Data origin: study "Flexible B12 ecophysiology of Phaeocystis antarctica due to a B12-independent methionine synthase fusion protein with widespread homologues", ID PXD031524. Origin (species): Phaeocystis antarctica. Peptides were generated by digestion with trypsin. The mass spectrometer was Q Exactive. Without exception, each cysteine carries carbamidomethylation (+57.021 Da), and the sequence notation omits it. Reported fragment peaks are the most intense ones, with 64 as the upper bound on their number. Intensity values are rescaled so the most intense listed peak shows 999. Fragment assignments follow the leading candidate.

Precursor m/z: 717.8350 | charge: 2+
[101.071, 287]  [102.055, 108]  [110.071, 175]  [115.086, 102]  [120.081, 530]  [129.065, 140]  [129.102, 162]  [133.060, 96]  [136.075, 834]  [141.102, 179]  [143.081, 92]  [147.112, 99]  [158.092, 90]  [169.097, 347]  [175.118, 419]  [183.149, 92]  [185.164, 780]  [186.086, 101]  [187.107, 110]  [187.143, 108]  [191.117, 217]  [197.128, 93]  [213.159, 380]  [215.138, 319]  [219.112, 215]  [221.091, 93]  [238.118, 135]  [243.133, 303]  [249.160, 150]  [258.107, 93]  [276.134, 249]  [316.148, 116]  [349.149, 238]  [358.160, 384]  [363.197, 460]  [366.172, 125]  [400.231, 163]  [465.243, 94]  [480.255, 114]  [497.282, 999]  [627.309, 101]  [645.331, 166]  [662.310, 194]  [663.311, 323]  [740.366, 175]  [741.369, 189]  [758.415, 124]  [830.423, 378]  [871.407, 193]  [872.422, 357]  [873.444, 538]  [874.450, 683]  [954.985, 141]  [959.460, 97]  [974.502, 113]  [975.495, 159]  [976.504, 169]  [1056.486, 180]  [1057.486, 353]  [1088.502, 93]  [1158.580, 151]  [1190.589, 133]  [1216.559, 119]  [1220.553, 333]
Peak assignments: y1 at 147.11; y8 at 830.42; y9 at 959.46; y10 at 1088.50; y12 at 1216.56; b2 at 219.11; b3 at 276.13; y1-H2O at 129.10; y2-NH3 at 187.11; a2 at 191.12; E immonium at 102.06; F immonium at 120.08
Suggested sequence: FAGAEEPSEAELGK, probability 0.90
Modifications: none
Calculated monoisotopic mass: 1433.6674 Da
Precursor error: -8.4 ppm
Protein's organism: Phaeocystis antarctica
Order taken from the database: F1-A2, P7-G13